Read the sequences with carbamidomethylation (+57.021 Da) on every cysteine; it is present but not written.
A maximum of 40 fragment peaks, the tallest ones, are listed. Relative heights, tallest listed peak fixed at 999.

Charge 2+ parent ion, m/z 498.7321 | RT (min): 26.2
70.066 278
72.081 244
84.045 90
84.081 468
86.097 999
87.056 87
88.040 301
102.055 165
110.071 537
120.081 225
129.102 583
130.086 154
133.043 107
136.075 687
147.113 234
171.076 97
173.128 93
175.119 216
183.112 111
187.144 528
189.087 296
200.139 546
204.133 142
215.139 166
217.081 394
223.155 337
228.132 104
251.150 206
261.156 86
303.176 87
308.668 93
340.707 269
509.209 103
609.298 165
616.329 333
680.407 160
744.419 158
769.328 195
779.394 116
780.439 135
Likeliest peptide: NLCFNNSK (prob. 0.90)
Mods: only the fixed ones | Elemental formula: C41H65N13O14S | Theoretical neutral mass: 995.4495 Da | Intensity explained: 38% | Backbone bonds with an ion: 3 of 7 | Source protein: Synembryn (A0A7M7G9Q7) | Location: 247-254 | Order not shown by the fragments: N1-L2, F4-S7
Peak annotations: 84.081 immonium K-NH3 | 86.097 immonium L/I | 87.056 a1 | 120.081 immonium F | 129.102 y1-H2O | 130.086 y1-NH3 | 133.043 immonium C(cam) | 147.113 y1 | 200.139 a2 | 228.132 b2 | 609.298 y5 | 769.328 y6

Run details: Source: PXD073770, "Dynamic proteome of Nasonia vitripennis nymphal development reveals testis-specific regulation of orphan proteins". Sample from Nasonia vitripennis. The proteins had been digested by trypsin. Data were collected on Q Exactive HF.